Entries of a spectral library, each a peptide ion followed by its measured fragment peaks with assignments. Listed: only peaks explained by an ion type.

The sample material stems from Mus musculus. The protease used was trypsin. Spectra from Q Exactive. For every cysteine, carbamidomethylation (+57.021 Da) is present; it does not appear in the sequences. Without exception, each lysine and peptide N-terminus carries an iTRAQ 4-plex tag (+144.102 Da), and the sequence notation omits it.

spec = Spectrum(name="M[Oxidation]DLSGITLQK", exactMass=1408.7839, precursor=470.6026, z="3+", ions=[(291.215, 100, "y1"), (145.108, 43, "intact tag"), (402.247, 37, "y2-17"), (664.309, 27, "b5"), (419.273, 21, "y2"), (401.264, 16, "y2-18"), (407.172, 15, "b2"), (600.312, 13, "b5-64"), (532.360, 12, "y3"), (101.071, 12, "Q immonium"), (104.053, 12, "M immonium"), (633.408, 10, "y4"), (646.300, 9, "b5-18")])
Estimated confidence: 99%

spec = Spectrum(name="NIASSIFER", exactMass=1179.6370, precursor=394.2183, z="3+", ions=[(451.230, 100, "y3"), (259.152, 84, "b1"), (175.119, 78, "y1"), (372.236, 70, "b2"), (120.081, 62, "F immonium"), (443.274, 35, "b3"), (512.295, 30, "b4-18"), (304.161, 26, "y2"), (249.123, 25, "internal FE-28"), (344.241, 23, "a2"), (145.108, 18, "intact tag"), (173.129, 18, "internal SI-28"), (564.314, 17, "y4"), (277.118, 14, "internal FE"), (158.092, 13, "y1-17"), (287.135, 13, "y2-17"), (434.203, 12, "y3-17"), (599.328, 11, "b5-18"), (738.379, 10, "y6"), (651.347, 10, "y5"), (231.156, 9, "a1"), (286.152, 7, "y2-18"), (415.279, 6, "a3"), (530.305, 6, "b4"), (226.118, 5, "y3^2"), (201.123, 4, "internal SI"), (102.055, 3, "E immonium"), (112.087, 3, "R-17 immonium"), (617.336, 2, "b5")])
Estimated confidence: 99%

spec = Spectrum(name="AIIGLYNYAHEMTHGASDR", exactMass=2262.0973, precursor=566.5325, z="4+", ions=[(136.076, 100, "Y immonium"), (499.336, 63, "b4"), (505.237, 43, "y5"), (110.071, 41, "H immonium"), (612.420, 33, "b5"), (175.119, 29, "y1"), (329.230, 24, "b2"), (1003.426, 23, "y9"), (570.746, 22, "y10^2"), (874.384, 21, "y8"), (743.343, 15, "y7"), (642.295, 14, "y6"), (216.146, 14, "b1"), (442.314, 13, "b3"), (209.103, 12, "internal AH"), (267.108, 10, "internal HE"), (278.113, 10, "internal YN"), (145.108, 10, "intact tag"), (584.426, 9, "a5"), (301.235, 9, "a2"), (889.528, 9, "b7"), (606.264, 8, "y11^2"), (775.483, 8, "b6"), (448.216, 7, "y4"), (338.146, 7, "internal AHE"), (321.651, 7, "y6^2"), (380.833, 6, "y10^3"), (250.118, 6, "internal YN-28"), (1140.486, 6, "y10"), (239.114, 6, "internal TH"), (695.366, 5, "b11^2"), (414.320, 5, "a3"), (377.177, 4, "y3"), (233.093, 4, "internal MT"), (985.412, 4, "y9-18"), (502.216, 4, "y9^2"), (687.797, 4, "y12^2"), (686.369, 4, "b11-18^2"), (188.150, 4, "a1"), (744.819, 4, "y13^2"), (372.167, 4, "internal YAH"), (158.092, 3, "y1-17"), (181.108, 3, "internal AH-28")])
Estimated confidence: 99%

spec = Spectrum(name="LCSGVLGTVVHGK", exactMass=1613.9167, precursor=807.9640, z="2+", ions=[(348.236, 100, "y2"), (485.295, 100, "y3"), (661.347, 61, "b5"), (562.278, 60, "b4"), (145.108, 39, "intact tag"), (584.364, 37, "y4"), (841.501, 30, "y7"), (291.215, 29, "y1"), (633.350, 27, "a5"), (774.431, 24, "b6"), (258.193, 23, "b1"), (954.586, 22, "y8"), (110.071, 19, "H immonium"), (544.267, 17, "b4-18"), (914.488, 16, "b8-18"), (230.198, 16, "a1"), (418.224, 15, "b2"), (1357.737, 12, "y12"), (831.452, 11, "b7"), (1197.707, 11, "y11"), (1013.558, 11, "b9-18"), (683.433, 11, "y5"), (932.501, 10, "b8"), (505.257, 9, "b3"), (390.229, 8, "a2"), (487.245, 8, "b3-18"), (1110.675, 7, "y10"), (784.480, 7, "y6"), (477.261, 6, "a3"), (404.160, 6, "internal CSGV"), (305.091, 5, "internal CSG"), (1130.637, 5, "b10"), (1031.569, 4, "b9"), (1053.651, 4, "y9"), (357.213, 4, "internal SGVL"), (467.284, 4, "y3-18"), (823.490, 3, "y7-18"), (936.578, 3, "y8-18"), (195.087, 3, "internal HG"), (371.230, 3, "internal VLGT")])
Estimated confidence: 99%